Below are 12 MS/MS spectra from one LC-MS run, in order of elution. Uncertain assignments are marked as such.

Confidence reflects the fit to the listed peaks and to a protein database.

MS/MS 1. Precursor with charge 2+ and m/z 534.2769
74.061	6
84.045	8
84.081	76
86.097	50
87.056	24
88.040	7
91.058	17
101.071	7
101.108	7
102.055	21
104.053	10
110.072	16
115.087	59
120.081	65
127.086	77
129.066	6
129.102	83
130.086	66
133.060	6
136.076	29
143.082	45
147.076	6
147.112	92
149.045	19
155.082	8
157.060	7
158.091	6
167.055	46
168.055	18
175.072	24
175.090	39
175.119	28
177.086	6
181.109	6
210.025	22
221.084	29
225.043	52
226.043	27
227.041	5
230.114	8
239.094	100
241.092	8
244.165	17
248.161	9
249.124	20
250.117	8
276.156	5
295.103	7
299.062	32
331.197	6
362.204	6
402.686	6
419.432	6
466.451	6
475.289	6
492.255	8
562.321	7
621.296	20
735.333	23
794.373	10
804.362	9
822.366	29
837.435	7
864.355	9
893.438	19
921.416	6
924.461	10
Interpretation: RYTAENSVK
Chance of being right: 98%
Could also be: n/a
Error: -1.4 ppm
Explained intensity: 35%
Cleavages seen: 5 of 8
Residues whose order the peaks leave open: R1-A4
Marked peaks: {"147.112": "y(1)", "492.255": "b(4)", "621.296": "b(5)", "735.333": "b(6)", "822.366": "b(7)", "129.102": "y(1)-18", "130.086": "y(1)-17", "893.438": "y(8)-18", "804.362": "b(7)-18", "402.686": "b(7)-18(2+)", "794.373": "a(7)", "74.061": "imm. T", "84.045": "imm. E-18", "84.081": "imm. K-17", "87.056": "imm. N", "101.108": "imm. K", "102.055": "imm. E", "136.076": "imm. Y"}

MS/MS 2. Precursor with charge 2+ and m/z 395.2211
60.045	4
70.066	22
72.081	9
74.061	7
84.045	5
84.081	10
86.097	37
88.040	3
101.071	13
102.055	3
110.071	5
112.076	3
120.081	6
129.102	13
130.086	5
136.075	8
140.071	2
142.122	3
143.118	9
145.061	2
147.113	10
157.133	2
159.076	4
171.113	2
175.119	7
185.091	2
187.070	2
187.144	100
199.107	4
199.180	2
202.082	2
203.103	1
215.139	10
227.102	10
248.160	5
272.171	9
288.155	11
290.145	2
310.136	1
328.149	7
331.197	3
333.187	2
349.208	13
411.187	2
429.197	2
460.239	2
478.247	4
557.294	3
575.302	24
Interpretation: TLPETTK
Chance of being right: 99%
Could also be: n/a
Error: -0.4 ppm
Explained intensity: 75%
Cleavages seen: 5 of 6
Residues whose order the peaks leave open: T1-L2
Marked peaks: {"147.113": "y(1)", "248.160": "y(2)", "349.208": "y(3)", "478.247": "y(4)", "575.302": "y(5)", "288.155": "y(5)(2+)", "215.139": "b(2)", "129.102": "y(1)-18", "130.086": "y(1)-17", "331.197": "y(3)-18", "460.239": "y(4)-18", "557.294": "y(5)-18", "74.061": "a(1)", "187.144": "a(2)", "185.091": "int TT-18", "199.107": "int PE-28", "203.103": "int TT", "227.102": "int PE", "310.136": "int PET-18", "328.149": "int PET", "429.197": "int PETT", "70.066": "imm. P", "84.045": "imm. E-18", "84.081": "imm. K-17", "86.097": "imm. L/I", "102.055": "imm. E"}

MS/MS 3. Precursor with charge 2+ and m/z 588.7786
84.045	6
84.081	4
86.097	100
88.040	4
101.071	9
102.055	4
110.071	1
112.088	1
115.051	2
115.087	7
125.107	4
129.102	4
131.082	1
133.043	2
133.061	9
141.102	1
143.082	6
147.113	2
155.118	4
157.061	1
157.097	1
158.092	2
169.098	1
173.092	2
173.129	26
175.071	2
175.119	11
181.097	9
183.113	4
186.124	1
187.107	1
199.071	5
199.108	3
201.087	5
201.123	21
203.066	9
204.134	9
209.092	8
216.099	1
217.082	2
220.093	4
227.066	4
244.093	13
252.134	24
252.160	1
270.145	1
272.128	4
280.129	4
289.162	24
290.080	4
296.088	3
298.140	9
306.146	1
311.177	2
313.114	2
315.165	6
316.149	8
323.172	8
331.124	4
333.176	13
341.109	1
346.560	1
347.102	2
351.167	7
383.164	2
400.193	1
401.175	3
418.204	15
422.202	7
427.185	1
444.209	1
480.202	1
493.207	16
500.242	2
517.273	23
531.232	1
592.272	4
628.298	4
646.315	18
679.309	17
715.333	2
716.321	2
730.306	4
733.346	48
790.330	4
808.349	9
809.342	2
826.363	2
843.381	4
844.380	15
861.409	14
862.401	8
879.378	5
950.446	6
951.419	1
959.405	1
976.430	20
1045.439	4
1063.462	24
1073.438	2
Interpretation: LSDQSEVENR
Chance of being right: 99%
Could also be: n/a
Error: +0.7 ppm
Explained intensity: 63%
Cleavages seen: 9 of 9
Residues whose order the peaks leave open: none
Marked peaks: {"175.119": "y(1)", "289.162": "y(2)", "418.204": "y(3)", "517.273": "y(4)", "646.315": "y(5)", "733.346": "y(6)", "861.409": "y(7)", "976.430": "y(8)", "1063.462": "y(9)", "201.123": "b(2)", "316.149": "b(3)", "444.209": "b(4)", "158.092": "y(1)-17", "400.193": "y(3)-18", "401.175": "y(3)-17", "500.242": "y(4)-17", "715.333": "y(6)-18", "716.321": "y(6)-17", "844.380": "y(7)-17", "422.202": "y(7)-18(2+)", "959.405": "y(8)-17", "480.202": "y(8)-17(2+)", "183.113": "b(2)-18", "298.140": "b(3)-18", "427.185": "b(4)-17", "173.129": "a(2)", "175.071": "int SD-28", "199.071": "int SE-18", "203.066": "int SD", "216.099": "int QS", "217.082": "int SE", "244.093": "int DQ", "313.114": "int SDQ-18", "331.124": "int SDQ", "84.045": "imm. E-18", "86.097": "imm. L/I", "88.040": "imm. D", "101.071": "imm. Q", "102.055": "imm. E", "112.088": "imm. R-17"}

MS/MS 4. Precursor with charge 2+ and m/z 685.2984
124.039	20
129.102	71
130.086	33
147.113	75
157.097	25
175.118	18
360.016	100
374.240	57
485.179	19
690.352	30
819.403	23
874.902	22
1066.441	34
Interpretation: VGM[Oxidation]SC[Carbamidomethyl]EGC[Carbamidomethyl]VGAVK
Chance of being right: 90%
Could also be: n/a
Error: -1.0 ppm
Explained intensity: 60%
Cleavages seen: 5 of 12
Residues whose order the peaks leave open: V1-G2, M3-C5, G7-V9, G10-V12
Marked peaks: {"147.113": "y(1)", "374.240": "y(4)", "690.352": "y(7)", "819.403": "y(8)", "157.097": "b(2)", "130.086": "y(1)-17", "129.102": "a(2)"}

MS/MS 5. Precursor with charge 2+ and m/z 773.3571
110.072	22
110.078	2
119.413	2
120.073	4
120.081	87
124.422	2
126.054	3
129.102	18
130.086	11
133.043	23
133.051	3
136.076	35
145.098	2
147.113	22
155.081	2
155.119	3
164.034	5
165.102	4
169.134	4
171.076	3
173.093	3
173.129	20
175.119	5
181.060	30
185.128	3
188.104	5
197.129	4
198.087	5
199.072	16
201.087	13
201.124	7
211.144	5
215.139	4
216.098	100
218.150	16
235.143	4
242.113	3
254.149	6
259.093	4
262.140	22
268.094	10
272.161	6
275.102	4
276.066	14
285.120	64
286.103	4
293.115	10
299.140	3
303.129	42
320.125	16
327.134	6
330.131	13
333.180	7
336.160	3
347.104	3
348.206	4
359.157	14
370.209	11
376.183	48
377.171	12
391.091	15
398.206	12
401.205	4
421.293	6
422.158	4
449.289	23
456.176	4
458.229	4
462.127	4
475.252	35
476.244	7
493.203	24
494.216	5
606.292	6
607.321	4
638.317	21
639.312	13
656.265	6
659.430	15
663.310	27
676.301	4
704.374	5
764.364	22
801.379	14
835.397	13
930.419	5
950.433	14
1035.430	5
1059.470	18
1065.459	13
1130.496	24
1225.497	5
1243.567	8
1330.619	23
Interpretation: SQSLAEEYYVNDK
Chance of being right: 99%
Could also be: n/a
Error: +0.1 ppm
Explained intensity: 54%
Cleavages seen: 11 of 12
Residues whose order the peaks leave open: S1-Q2
Marked peaks: {"147.113": "y(1)", "262.140": "y(2)", "376.183": "y(3)", "475.252": "y(4)", "638.317": "y(5)", "801.379": "y(6)", "930.419": "y(7)", "1059.470": "y(8)", "1130.496": "y(9)", "1330.619": "y(11)", "216.098": "b(2)", "303.129": "b(3)", "129.102": "y(1)-18", "130.086": "y(1)-17", "359.157": "y(3)-17", "458.229": "y(4)-17", "198.087": "b(2)-18", "199.072": "b(2)-17", "285.120": "b(3)-18", "286.103": "b(3)-17", "398.206": "b(4)-18", "188.104": "a(2)", "173.093": "int AE-28", "173.129": "int SL-28", "185.128": "int LA", "201.087": "int AE", "201.124": "int SL", "254.149": "int SLA-18", "259.093": "int EE", "272.161": "int SLA", "275.102": "int EY-18", "293.115": "int EY", "299.140": "int YY-28", "327.134": "int YY", "330.131": "int AEE", "401.205": "int SLAE", "422.158": "int EEY", "456.176": "int EYY", "136.076": "imm. Y"}

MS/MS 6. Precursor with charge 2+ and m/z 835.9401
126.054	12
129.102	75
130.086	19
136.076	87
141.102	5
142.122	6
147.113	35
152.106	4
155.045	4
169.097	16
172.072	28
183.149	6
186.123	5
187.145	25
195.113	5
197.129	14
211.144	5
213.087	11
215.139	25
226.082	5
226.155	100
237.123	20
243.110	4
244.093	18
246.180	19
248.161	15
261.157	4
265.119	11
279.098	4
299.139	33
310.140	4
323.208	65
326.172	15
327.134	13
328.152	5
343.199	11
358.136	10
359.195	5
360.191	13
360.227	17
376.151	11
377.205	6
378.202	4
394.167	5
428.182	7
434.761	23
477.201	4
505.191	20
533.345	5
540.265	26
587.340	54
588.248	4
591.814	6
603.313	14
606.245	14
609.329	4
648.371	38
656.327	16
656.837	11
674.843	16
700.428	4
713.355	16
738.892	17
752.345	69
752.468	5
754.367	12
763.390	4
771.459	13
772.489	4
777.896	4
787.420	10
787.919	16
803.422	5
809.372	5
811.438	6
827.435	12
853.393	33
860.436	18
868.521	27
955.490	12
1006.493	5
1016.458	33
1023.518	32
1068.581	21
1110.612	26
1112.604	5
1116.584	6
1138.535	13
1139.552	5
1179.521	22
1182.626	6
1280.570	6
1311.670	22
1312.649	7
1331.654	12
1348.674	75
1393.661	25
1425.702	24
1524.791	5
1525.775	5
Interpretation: PPKPLDYGSINENVK
Chance of being right: 99%
Could also be: n/a
Error: -1.1 ppm
Explained intensity: 46%
Cleavages seen: 13 of 14
Residues whose order the peaks leave open: P4-L5
Marked peaks: {"147.113": "y(1)", "246.180": "y(2)", "360.227": "y(3)", "603.313": "y(5)", "803.422": "y(7)", "860.436": "y(8)", "1023.518": "y(9)", "1138.535": "y(10)", "1348.674": "y(12)", "674.843": "y(12)(2+)", "738.892": "y(13)(2+)", "787.420": "y(14)(2+)", "195.113": "b(2)", "323.208": "b(3)", "533.345": "b(5)", "648.371": "b(6)", "811.438": "b(7)", "955.490": "b(9)", "1068.581": "b(10)", "1182.626": "b(11)", "591.814": "b(11)(2+)", "1311.670": "b(12)", "656.327": "b(12)(2+)", "1425.702": "b(13)", "713.355": "b(13)(2+)", "1524.791": "b(14)", "129.102": "y(1)-18", "130.086": "y(1)-17", "343.199": "y(3)-17", "1006.493": "y(9)-17", "1331.654": "y(12)-17", "754.367": "b(14)-17(2+)", "827.435": "prec-17(2+)", "326.172": "int PLD", "358.136": "int NEN", "136.076": "imm. Y", "787.919": "y(14)(2+) 13C"}

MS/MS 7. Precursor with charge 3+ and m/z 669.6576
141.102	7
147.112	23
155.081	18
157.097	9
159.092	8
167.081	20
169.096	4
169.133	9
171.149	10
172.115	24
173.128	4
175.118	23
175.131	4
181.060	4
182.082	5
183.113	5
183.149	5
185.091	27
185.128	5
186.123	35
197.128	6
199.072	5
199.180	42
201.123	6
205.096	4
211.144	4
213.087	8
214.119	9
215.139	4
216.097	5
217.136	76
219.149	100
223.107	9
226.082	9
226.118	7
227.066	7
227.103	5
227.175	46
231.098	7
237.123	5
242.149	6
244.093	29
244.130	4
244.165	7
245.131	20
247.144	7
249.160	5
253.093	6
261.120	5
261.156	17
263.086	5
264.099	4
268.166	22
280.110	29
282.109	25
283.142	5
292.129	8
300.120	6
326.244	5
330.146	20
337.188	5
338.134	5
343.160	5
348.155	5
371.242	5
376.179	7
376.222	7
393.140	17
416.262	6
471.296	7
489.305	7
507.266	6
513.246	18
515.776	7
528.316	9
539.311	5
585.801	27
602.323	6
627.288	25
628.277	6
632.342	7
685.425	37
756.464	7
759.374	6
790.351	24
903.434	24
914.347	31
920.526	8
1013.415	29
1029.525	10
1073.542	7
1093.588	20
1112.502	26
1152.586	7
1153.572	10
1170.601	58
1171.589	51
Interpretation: FVQDPSYPGILYNHDNK
Chance of being right: 99%
Could also be: n/a
Error: -1.2 ppm
Explained intensity: 32%
Cleavages seen: 11 of 16
Residues whose order the peaks leave open: F1-V2, Q3-D4, P5-Y7, G9-I10
Marked peaks: {"147.112": "y(1)", "261.156": "y(2)", "376.179": "y(3)", "513.246": "y(4)", "627.288": "y(5)", "790.351": "y(6)", "903.434": "y(7)", "1073.542": "y(9)", "1170.601": "y(10)", "585.801": "y(10)(2+)", "759.374": "y(13)(2+)", "247.144": "b(2)", "244.130": "y(2)-17", "1152.586": "y(10)-18", "1153.572": "y(10)-17", "219.149": "a(2)", "268.166": "int PGI", "282.109": "int DPS-18", "300.120": "int DPS", "330.146": "int PSY-18", "343.160": "int VQD", "348.155": "int PSY"}

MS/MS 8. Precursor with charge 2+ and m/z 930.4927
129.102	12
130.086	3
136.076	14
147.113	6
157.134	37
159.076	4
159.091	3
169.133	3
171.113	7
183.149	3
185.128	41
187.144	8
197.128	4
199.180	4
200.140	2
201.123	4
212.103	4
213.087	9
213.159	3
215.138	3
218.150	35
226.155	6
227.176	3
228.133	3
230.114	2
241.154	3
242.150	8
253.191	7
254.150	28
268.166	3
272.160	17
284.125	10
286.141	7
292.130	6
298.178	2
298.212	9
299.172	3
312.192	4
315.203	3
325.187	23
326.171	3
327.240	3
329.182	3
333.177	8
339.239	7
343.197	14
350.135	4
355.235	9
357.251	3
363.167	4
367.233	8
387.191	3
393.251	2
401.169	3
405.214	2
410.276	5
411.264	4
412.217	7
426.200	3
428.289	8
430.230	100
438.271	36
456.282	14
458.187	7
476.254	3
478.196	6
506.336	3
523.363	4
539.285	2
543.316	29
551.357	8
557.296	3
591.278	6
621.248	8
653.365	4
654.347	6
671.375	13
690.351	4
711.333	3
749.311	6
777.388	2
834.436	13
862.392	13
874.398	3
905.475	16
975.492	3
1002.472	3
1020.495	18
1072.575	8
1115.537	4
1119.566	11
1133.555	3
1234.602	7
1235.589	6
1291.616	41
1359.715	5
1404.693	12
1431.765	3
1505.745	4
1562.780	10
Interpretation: AIIGTIGDVDAYQLPDAK
Chance of being right: 99%
Could also be: n/a
Error: +1.7 ppm
Explained intensity: 76%
Cleavages seen: 16 of 17
Residues whose order the peaks leave open: A1-I2
Marked peaks: {"147.113": "y(1)", "218.150": "y(2)", "333.177": "y(3)", "430.230": "y(4)", "543.316": "y(5)", "671.375": "y(6)", "834.436": "y(7)", "905.475": "y(8)", "1020.495": "y(9)", "1119.566": "y(10)", "1234.602": "y(11)", "1291.616": "y(12)", "1404.693": "y(13)", "1505.745": "y(14)", "1562.780": "y(15)", "185.128": "b(2)", "298.212": "b(3)", "355.235": "b(4)", "456.282": "b(5)", "129.102": "y(1)-18", "130.086": "y(1)-17", "200.140": "y(2)-18", "201.123": "y(2)-17", "412.217": "y(4)-18", "653.365": "y(6)-18", "654.347": "y(6)-17", "438.271": "b(5)-18", "551.357": "b(6)-18", "157.134": "a(2)", "327.240": "a(4)", "428.289": "a(5)", "159.076": "int GT", "171.113": "int IG", "187.144": "int TI-28", "197.128": "int TI-18", "199.180": "int II-28", "213.087": "int PD", "215.138": "int TI", "227.176": "int II", "242.150": "int QL", "254.150": "int IGT-18", "272.160": "int IGT", "284.125": "int PDA", "286.141": "int IGD", "292.130": "int YQ", "326.171": "int LPD", "329.182": "int GTIG", "350.135": "int DAY", "363.167": "int AYQ", "401.169": "int DVDA", "405.214": "int YQL", "476.254": "int AYQL", "478.196": "int DAYQ", "136.076": "imm. Y"}

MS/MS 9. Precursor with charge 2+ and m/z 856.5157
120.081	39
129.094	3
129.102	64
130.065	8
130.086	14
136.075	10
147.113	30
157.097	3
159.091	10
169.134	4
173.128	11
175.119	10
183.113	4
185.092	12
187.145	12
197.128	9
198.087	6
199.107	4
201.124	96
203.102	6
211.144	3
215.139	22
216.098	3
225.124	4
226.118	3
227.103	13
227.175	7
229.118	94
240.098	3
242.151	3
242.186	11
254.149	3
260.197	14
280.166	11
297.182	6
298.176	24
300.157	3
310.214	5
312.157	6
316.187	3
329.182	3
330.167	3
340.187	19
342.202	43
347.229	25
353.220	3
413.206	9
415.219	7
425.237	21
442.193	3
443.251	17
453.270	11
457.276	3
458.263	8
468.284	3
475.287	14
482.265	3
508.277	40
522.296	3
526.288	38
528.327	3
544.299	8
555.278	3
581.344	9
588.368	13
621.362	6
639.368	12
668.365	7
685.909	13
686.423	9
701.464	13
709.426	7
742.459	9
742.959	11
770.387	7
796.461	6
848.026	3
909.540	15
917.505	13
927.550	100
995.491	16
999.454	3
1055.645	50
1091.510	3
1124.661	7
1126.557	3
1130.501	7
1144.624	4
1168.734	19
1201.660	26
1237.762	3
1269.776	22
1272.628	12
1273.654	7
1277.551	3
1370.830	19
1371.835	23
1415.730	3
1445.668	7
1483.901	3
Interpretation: DILTTIKPELLQSLK
Chance of being right: 99%
Could also be: n/a
Error: +2.2 ppm
Explained intensity: 72%
Cleavages seen: 12 of 14
Residues whose order the peaks leave open: D1-I2, P8-E9
Marked peaks: {"147.113": "y(1)", "260.197": "y(2)", "347.229": "y(3)", "475.287": "y(4)", "588.368": "y(5)", "701.464": "y(6)", "927.550": "y(8)", "1055.645": "y(9)", "528.327": "y(9)(2+)", "1168.734": "y(10)", "1269.776": "y(11)", "1370.830": "y(12)", "685.909": "y(12)(2+)", "1483.901": "y(13)", "742.459": "y(13)(2+)", "229.118": "b(2)", "342.202": "b(3)", "443.251": "b(4)", "544.299": "b(5)", "1124.661": "b(10)", "129.102": "y(1)-18", "130.086": "y(1)-17", "242.186": "y(2)-18", "457.276": "y(4)-18", "458.263": "y(4)-17", "909.540": "y(8)-18", "425.237": "b(4)-18", "526.288": "b(5)-18", "639.368": "b(6)-18", "201.124": "a(2)", "185.092": "int TT-18", "187.145": "int LT-28", "197.128": "int LT-18", "198.087": "int QS-18", "199.107": "int PE-28", "203.102": "int TT", "215.139": "int LT", "216.098": "int QS", "227.103": "int PE", "227.175": "int IL", "242.151": "int LQ", "298.176": "int LTT-18", "316.187": "int LTT", "329.182": "int LQS", "340.187": "int PEL", "453.270": "int PELL", "468.284": "int IKPE", "668.365": "int PELLQS", "742.959": "y(13)(2+) 13C", "1371.835": "y(12) 13C"}

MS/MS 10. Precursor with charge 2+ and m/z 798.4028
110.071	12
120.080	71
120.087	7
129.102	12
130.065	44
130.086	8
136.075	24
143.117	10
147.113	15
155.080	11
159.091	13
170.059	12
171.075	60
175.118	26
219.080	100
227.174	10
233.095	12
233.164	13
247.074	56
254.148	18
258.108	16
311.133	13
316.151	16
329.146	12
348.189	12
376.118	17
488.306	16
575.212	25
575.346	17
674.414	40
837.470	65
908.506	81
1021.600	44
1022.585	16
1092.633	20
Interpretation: DMEGAAIAYVSDLLK
Chance of being right: 99%
Could also be: n/a
Error: -0.1 ppm
Explained intensity: 64%
Cleavages seen: 10 of 14
Residues whose order the peaks leave open: D1-M2, G4-A5, D12-L14
Marked peaks: {"147.113": "y(1)", "488.306": "y(4)", "575.346": "y(5)", "674.414": "y(6)", "837.470": "y(7)", "908.506": "y(8)", "1021.600": "y(9)", "1092.633": "y(10)", "247.074": "b(2)", "376.118": "b(3)", "575.212": "b(6)", "129.102": "y(1)-18", "130.086": "y(1)-17", "219.080": "a(2)", "227.174": "int LL", "258.108": "int EGA", "316.151": "int SDL", "329.146": "int EGAA", "348.189": "int IAY", "136.075": "imm. Y"}

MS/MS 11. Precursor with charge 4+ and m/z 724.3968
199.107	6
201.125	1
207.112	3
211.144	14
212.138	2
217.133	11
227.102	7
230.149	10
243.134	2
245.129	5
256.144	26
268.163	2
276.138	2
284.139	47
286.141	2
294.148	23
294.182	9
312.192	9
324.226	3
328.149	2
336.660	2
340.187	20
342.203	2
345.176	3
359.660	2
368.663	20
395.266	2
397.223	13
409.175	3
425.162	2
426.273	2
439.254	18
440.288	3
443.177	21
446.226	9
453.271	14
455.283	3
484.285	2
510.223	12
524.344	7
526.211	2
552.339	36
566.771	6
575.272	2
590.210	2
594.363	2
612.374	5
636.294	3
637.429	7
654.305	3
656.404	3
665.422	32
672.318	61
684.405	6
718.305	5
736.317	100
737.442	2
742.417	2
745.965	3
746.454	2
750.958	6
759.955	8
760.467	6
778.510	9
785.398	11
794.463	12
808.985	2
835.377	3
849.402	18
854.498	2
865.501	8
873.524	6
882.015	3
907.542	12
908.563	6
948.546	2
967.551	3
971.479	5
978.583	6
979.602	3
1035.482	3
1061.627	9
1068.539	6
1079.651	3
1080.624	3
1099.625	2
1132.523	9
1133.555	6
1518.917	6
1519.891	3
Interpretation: IPIEVLLEATKPTLPFPWLPETDM[Oxidation]K
Chance of being right: 99%
Could also be: n/a
Error: +1.0 ppm
Explained intensity: 85%
Cleavages seen: 16 of 24
Residues whose order the peaks leave open: I1-P2, T10-L14, P15-F16, P20-E21, M24-K25
Marked peaks: {"294.148": "y(2)", "409.175": "y(3)", "510.223": "y(4)", "736.317": "y(6)", "368.663": "y(6)(2+)", "849.402": "y(7)", "1035.482": "y(8)", "1132.523": "y(9)", "566.771": "y(9)(2+)", "211.144": "b(2)", "324.226": "b(3)", "453.271": "b(4)", "552.339": "b(5)", "665.422": "b(6)", "778.510": "b(7)", "907.542": "b(8)", "978.583": "b(9)", "1518.917": "b(14)", "759.955": "b(14)(2+)", "882.015": "b(16)(2+)", "230.149": "y(2)-64", "276.138": "y(2)-18", "345.176": "y(3)-64", "446.226": "y(4)-64", "672.318": "y(6)-64", "718.305": "y(6)-18", "336.660": "y(6)-64(2+)", "359.660": "y(6)-18(2+)", "785.398": "y(7)-64", "971.479": "y(8)-64", "1068.539": "y(9)-64", "1061.627": "b(10)-18", "750.958": "b(14)-18(2+)", "524.344": "a(5)", "637.429": "a(6)", "199.107": "int PT", "217.133": "int PF-28", "227.102": "int PE", "243.134": "int IE", "245.129": "int PF", "256.144": "int PW-28", "284.139": "int PW", "294.182": "int PTL-18", "312.192": "int PTL", "328.149": "int PET", "340.187": "int PIE", "342.203": "int IEV", "397.223": "int PWL", "439.254": "int PIEV", "440.288": "int KPTL", "443.177": "int PETD", "455.283": "int IEVL", "590.210": "int PETDM[Oxidation]"}

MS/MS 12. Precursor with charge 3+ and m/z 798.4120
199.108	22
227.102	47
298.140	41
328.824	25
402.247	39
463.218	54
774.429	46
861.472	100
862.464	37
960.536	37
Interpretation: IGYNEVIPAFEEAVSGMALGGIR
Chance of being right: 60%
Could also be: none of these (confidence 40%)
Marked peaks: {"402.247": "y(4)", "774.429": "y(8)", "861.472": "y(9)", "960.536": "y(10)"}

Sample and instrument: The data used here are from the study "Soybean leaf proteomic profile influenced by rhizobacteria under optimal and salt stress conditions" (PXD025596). organism=Glycine max. Soybean seeds were inoculated with the rhizobacteria Rhizobium sp. SL42, Hydrogenophaga sp. SL48, or both, with or without Bradyrhizobium japonicum, and grown under optimal or 150 mM NaCl conditions. Leaf proteomes were compared between inoculated and control plants to study growth promotion and salt stress responses. The proteins had been digested by trypsin. Instrument | Q Exactive HF.